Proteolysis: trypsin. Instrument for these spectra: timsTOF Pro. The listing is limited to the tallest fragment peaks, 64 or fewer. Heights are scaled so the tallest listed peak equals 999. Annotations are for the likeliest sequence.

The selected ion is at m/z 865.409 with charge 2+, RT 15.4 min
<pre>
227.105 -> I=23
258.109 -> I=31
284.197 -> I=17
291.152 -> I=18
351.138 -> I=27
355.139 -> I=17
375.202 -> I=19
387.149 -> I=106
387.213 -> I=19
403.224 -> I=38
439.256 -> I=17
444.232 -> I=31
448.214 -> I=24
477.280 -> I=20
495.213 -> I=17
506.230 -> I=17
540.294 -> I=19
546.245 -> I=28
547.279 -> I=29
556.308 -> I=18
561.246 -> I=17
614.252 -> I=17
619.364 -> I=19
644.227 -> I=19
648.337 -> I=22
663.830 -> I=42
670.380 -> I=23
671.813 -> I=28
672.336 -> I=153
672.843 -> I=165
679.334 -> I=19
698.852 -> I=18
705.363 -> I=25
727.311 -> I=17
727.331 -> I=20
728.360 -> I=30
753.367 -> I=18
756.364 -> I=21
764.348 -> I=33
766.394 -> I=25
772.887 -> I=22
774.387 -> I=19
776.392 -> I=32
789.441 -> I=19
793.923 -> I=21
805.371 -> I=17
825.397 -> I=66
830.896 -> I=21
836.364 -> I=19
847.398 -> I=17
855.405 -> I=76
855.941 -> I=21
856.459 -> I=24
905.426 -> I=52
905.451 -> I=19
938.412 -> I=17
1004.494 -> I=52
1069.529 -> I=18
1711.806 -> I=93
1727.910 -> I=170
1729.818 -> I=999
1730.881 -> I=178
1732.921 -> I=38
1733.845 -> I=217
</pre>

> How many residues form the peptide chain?
Residues: 16.

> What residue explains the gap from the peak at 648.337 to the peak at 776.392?
The spacing comes out at 128.055. That corresponds to glutamine (Q), residue mass 128.059.

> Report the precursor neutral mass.
By the relation M = (m/z − 1.00728) × 2, M is 1728.803 Da.

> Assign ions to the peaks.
[(448.214, "y4"), (547.279, "y5"), (648.337, "y6"), (776.392, "y7"), (905.426, "y8"), (1004.494, "y9"), (672.336, "y12++"), (258.109, "b3"), (387.149, "b4"), (825.397, "b8"), (663.830, "y12-NH3++"), (728.360, "y13-NH3++"), (756.364, "y14-H2O++"), (1729.818, "precursor"), (672.843, "y12++ M+1")]

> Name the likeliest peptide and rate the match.
AEGEPELVEQTVTDGR [almost certain, 99%]

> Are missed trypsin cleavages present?
None were missed.

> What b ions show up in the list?
b3, b4 and b8.

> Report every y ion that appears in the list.
y4, y5, y6, y7, y8, y9 and y12.

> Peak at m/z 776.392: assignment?
m/z 776.392 = y7; the last 7 residues (QTVTDGR), charge 1+.